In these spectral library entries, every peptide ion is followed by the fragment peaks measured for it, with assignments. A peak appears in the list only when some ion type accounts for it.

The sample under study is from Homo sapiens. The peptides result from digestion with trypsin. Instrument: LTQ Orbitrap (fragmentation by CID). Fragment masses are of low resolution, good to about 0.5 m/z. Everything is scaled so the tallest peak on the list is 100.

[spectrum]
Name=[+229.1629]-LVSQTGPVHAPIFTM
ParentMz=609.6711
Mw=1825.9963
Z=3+
m/z|intensità|assegnazione
251.1|8|y2
380.0|8|y3-H2O
381.1|1|y3-H2O isotope
398.1|4|y3
526.4|5|y10-H2O++
574.9|4|b9++
603.8|100|precursor-H2O+++
715.6|54|b12++
789.2|98|b13++
815.4|2|b6
830.3|9|b14-H2O++
839.8|75|b14++
Posterior probability: 0.99

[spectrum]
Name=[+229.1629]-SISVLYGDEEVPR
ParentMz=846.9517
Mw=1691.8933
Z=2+
m/z|intensità|assegnazione
272.0|6|y2
289.2|7|a1
317.2|14|b1
371.3|22|y3
402.1|7|a2
412.1|3|b2-H2O
430.2|14|b2
499.2|5|b3-H2O
500.2|16|y4
517.3|22|b3
588.3|6|a4
598.3|12|b4-H2O
616.2|26|b4
617.4|4|b4 isotope
629.2|87|y5
630.3|9|y5 isotope
729.4|58|b5
730.5|6|b5 isotope
801.4|28|y7
837.9|14|precursor-H2O++
892.5|29|b6
964.3|41|y8
965.4|4|y8 isotope
1064.5|100|b8
1065.5|10|b8 isotope
1077.5|41|y9
1078.6|6|y9 isotope
1176.6|15|y10
1193.6|17|b9
1263.6|36|y11
1322.5|39|b10
1323.5|9|b10 isotope
1376.6|12|y12
1377.6|4|y12 isotope
1421.7|34|b11
1422.7|7|b11 isotope
Posterior probability: 0.99

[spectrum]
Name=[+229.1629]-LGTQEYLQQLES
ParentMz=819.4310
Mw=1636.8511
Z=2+
m/z|intensità|assegnazione
476.2|17|y4
604.3|23|y5
612.2|9|b4-NH3
629.3|14|b4
717.2|16|y6
758.2|66|b5
810.5|100|precursor-H2O++
921.6|57|b6
1034.5|82|b7
1035.6|14|b7 isotope
1162.6|92|b8
1163.5|21|b8 isotope
1290.6|55|b9
1291.6|8|b9 isotope
1403.9|29|b10
Posterior probability: 0.99